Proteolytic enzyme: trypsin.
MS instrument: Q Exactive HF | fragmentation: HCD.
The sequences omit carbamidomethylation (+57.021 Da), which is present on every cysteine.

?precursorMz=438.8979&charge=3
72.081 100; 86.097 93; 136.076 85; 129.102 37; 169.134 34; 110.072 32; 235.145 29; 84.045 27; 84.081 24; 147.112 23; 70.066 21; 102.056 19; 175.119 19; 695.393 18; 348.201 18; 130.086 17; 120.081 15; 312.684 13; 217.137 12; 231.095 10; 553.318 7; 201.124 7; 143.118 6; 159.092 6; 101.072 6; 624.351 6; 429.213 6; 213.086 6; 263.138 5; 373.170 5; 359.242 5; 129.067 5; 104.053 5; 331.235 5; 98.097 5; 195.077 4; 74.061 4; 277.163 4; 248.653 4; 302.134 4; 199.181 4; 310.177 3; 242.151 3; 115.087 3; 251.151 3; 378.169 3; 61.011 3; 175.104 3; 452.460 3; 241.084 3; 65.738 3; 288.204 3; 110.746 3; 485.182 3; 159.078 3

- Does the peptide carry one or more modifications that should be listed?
  The answer is no.

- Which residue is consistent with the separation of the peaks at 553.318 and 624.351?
  The gap is 71.033, which matches alanine (A), residue mass 71.037.

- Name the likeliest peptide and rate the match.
  1. EEVYVAAGHALR (0.99)

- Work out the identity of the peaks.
  72.08 -> imm V, 84.05 -> imm E-H2O, 86.10 -> imm L/I, 101.07 -> AG-CO internal, 102.06 -> a1, 110.07 -> imm H, 129.07 -> AG internal, 136.08 -> imm Y, 175.12 -> y1, 231.10 -> a2, 235.15 -> VY-CO internal, 241.08 -> b2-H2O, 242.15 -> VAA internal, 248.65 -> y4^2, 263.14 -> VY internal, 277.16 -> y5^2, 288.20 -> y2, 312.68 -> y6^2, 348.20 -> y7^2, 359.24 -> y3, 553.32 -> y5, 624.35 -> y6, 695.39 -> y7

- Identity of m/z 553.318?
  It is y5 at m/z 553.318: the last 5 residues (GHALR), charge 1+.

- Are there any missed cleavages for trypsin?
  Zero.

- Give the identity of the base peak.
  The ion observed at m/z 72.081 is imm V. It represents the immonium ion of valine.